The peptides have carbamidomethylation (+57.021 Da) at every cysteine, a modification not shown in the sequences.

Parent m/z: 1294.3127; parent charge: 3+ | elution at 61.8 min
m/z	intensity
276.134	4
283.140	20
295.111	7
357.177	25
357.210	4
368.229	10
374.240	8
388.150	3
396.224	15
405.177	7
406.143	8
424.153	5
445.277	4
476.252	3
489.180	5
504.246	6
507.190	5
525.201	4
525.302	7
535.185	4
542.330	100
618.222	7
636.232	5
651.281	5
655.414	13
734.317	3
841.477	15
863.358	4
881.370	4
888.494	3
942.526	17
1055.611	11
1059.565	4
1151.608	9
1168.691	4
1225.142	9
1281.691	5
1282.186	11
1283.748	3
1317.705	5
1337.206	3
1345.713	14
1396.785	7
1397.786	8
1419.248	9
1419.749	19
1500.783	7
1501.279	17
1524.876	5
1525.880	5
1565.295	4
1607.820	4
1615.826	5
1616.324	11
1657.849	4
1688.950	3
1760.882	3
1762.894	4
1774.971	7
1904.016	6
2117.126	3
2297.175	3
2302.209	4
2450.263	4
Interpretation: VQEFM[+15.9949]TEYFGALFGQNVESYKNNLLTGEIPANIK 0.99
Calculated mass: 3879.9029 Da | Precursor error: +3.4 ppm | Intensity explained: 86% | Bonds covered: 23 of 33 | Organism: Acetivibrio thermocellus | Measured neutral mass: 3879.916 Da | Residues the ladder does not order: V1-E3, G10-A11, G14-Q15, N16-V17, S19-Y20, G27-E28, N32-K34
Annotated peaks: 542.330 y5 | 357.177 b3 | 283.140 int. PAN | 1419.749 y26^2+ iso1 | 942.526 y9 | 1501.279 y27^2+ iso1 | 396.224 int. IPAN | 841.477 y8 | 1345.713 y25^2+ | 655.414 y6 | 1282.186 y23^2+ iso1 | 1055.611 y10 | 1616.324 y29^2+ iso1 | 1419.248 y26^2+ | 1225.142 y22^2+ | 1151.608 y21^2+ | 1397.786 y13 iso1 | 374.240 y3 | 406.143 int. EFM[+15.9949]-H2O | 1774.971 y16 | 1396.785 y13 | 1500.783 y27^2+ | 525.302 y5-NH3 | 405.177 int. QEF | 295.111 int. FM[+15.9949] | 504.246 b4 | 1904.016 y17 | 1525.880 y14 iso1 | 424.153 int. EFM[+15.9949] | 1524.876 y14 | 651.281 b5 | 1281.691 y23^2+ | 1615.826 y29^2+ | 2302.209 y21 | 863.358 b7-H2O | 525.201 int. EFM[+15.9949]T | 881.370 b7 | 1168.691 y11 | 276.134 int. FGA | 445.277 y4 | 357.210 y3-NH3 | 1565.295 y28^2+ | 1337.206 y25-NH3^2+ | 2117.126 y19 | 476.252 a4 | 734.317 b6-H2O

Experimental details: Proteins were proteolysed with trypsin. Precursors were fragmented using HCD; instrument: Q Exactive.